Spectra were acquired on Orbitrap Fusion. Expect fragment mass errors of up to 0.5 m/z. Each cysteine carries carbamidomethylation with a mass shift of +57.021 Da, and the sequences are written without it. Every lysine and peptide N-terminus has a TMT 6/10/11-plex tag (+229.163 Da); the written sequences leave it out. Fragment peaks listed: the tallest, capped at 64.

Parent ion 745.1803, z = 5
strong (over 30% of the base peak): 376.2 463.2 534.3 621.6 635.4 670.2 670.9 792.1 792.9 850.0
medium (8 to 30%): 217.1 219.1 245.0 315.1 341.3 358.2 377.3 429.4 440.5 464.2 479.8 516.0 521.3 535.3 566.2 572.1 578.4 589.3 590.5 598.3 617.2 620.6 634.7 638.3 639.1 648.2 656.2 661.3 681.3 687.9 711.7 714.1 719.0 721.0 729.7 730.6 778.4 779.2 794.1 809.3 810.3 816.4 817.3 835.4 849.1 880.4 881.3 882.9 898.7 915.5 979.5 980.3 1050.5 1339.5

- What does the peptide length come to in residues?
  31 residues long.

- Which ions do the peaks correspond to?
  y4^2+ 341.3 | a1 or y1-18 358.2 | y1 376.2 | y1 iso1 377.3 | y2 463.2 | y2 iso1 464.2 | b6^2+ 521.3 | y3 534.3 | b8^2+ 578.4 | b10-98^2+ 621.6 | b9^2+ 634.7 | b10^2+ or b11-98^2+ 670.2 | y4 681.3 | b11^2+ 719.0 | b12^2+ 792.9 | y6 809.3 | b13^2+ 849.1 | b14-98^2+ 850.0 | y7 880.4 | y7 iso1 881.3 | y8 979.5 | y8 iso1 980.3 | y9 1050.5 | b10 1339.5

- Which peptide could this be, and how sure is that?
  RVS(+79.97)M(+15.99)ELGGLAPFIVFDSANVDQAVAGAM(+15.99)ASK
Conf.: 99%
Also possible: -

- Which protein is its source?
  Succinate-semialdehyde dehydrogenase, mitochondrial (ALDH5A1, P51649), residues 302 to 332.

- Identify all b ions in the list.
  b6, b8, b9, b10, b11, b12 and b13.

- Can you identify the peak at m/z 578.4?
  Ion: b8^2+. m/z: 578.4. Corresponds to the first 8 residues (RVSMELGG), charge 2+.